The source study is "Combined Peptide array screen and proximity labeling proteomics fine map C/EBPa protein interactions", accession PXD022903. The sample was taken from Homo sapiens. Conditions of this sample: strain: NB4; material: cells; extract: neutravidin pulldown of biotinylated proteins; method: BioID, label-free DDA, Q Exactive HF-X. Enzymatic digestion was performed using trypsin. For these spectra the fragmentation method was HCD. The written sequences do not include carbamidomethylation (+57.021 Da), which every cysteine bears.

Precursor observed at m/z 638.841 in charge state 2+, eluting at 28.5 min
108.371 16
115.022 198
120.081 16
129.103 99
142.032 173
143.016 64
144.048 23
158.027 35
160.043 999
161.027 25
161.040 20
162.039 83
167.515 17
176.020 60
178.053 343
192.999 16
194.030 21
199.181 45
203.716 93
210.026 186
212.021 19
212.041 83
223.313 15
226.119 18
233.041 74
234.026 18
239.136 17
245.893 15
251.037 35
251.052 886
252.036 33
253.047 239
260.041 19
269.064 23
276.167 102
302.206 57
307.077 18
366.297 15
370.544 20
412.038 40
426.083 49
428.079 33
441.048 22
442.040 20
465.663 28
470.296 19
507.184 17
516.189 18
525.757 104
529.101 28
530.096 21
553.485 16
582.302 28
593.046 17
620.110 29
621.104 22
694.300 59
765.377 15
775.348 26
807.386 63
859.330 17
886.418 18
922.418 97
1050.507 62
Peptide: ILKDLSSEDTR
Confidence: strong
Mods: none
Elemental formula: C53H93N15O21
Explained intensity: 11%
Backbone bonds with an ion: 6 of 10
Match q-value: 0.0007
Protein: Cyclic AMP-dependent transcription factor ATF-1 (ATF1, P18846)
Residues: 67-77
Protein's organism: Homo sapiens
Precursor neutral mass: 1275.667 Da
Peak annotations:
276.167	y2
694.300	y6
807.386	y7
922.418	y8
1050.507	y9
525.757	y9^2
582.302	y10^2
470.296	b4
199.181	a2